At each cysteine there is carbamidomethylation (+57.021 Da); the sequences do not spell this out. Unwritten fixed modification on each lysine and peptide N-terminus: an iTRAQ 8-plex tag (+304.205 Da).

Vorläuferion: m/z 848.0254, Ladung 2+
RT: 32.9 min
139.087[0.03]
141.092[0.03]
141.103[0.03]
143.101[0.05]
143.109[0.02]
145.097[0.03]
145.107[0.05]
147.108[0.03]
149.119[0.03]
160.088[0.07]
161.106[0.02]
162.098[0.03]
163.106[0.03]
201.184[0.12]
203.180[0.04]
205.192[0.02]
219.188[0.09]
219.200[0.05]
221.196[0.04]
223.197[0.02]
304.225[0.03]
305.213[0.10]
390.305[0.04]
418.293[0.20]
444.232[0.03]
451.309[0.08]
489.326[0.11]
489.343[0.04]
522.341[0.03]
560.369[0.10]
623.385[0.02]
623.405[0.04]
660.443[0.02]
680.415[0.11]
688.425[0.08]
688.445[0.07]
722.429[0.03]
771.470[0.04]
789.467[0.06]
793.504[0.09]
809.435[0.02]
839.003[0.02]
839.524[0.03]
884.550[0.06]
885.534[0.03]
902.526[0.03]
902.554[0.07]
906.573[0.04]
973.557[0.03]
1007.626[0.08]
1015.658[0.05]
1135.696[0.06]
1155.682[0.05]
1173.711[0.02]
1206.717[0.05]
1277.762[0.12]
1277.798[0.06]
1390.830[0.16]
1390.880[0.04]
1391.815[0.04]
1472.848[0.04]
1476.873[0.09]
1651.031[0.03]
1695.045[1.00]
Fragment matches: y1 +K at 451.309, y2 +A at 522.341, y3 +T at 623.405, y4 +G at 680.415, y5 +L at 793.504, y6 +L at 906.573, y7 +T at 1007.626, y8 +Q at 1135.696, y9 +A at 1206.717, y10 +A at 1277.762, b1 +I at 418.293, b2 +A at 489.326, b3 +A at 560.369, b4 +Q at 688.425, b5 +T at 789.467, b6 +L at 902.554, b7 +L at 1015.658, b9 +GT at 1173.711, b5-H2O at 771.470, b6-H2O at 884.550, b6-NH3 at 885.534, b9-H2O at 1155.682, a1 at 390.305, precursor-NH3²⁺ at 839.524, precursor at 1695.045
Call: IAAQTLLGTAK
Reliability: firm, 99%
Other contenders: none close
PTMs: only the fixed ones
Precursor error: -11.2 ppm
Intensity explained: 61%
Bonds covered: 10 of 10
Taxon: Mus musculus
Precursor neutral mass: 1694.036 Da
Order not fixed by the main ion series: none

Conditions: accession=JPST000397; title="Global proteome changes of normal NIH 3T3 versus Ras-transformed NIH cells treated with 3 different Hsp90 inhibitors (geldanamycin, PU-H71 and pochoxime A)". Organism: Mus musculus. The sample: material: cultured fibroblast cells; time: 24 h treatment; medium: DMEM with 10% fetal bovine serum; mixed in run: normal NIH-3T3 and Ras-transformed NIH-3T3 cells treated with vehicle (DMSO), geldanamycin, PU-H71 or pochoxime A. Protease used: trypsin. Source instrument: TripleTOF 5600.